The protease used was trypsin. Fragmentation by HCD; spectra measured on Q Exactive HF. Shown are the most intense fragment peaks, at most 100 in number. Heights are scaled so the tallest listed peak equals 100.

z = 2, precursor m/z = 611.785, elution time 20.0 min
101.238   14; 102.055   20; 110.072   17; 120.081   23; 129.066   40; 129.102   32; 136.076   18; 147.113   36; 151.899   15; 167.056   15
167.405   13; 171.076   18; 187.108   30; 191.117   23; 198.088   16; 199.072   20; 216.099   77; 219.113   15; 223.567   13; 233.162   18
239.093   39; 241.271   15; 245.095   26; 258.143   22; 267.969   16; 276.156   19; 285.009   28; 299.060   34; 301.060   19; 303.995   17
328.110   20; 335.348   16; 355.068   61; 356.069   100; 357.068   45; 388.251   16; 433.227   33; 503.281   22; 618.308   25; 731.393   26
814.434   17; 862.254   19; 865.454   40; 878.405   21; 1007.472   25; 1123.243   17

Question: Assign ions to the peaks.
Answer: 216.099 b2; 147.113 y1; 129.102 y1-H2O; 731.393 y6; 618.308 y5; 1007.472 y8; 503.281 y4; 258.143 y2-H2O; 199.072 b2-NH3; 328.110 b3-NH3; 102.055 E immonium; 276.156 y2; 814.434 y7-CH4SO; 198.088 b2-H2O

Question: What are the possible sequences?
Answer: TNEM(ox)IDNLEK - 99%

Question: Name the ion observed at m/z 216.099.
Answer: For m/z 216.099, the assignment is b2: the first 2 residues (TN), charge 1+.

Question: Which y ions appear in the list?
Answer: y1, y2, y4, y5, y6 and y8.

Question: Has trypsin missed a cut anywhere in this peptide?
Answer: None.

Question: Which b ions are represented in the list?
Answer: b2.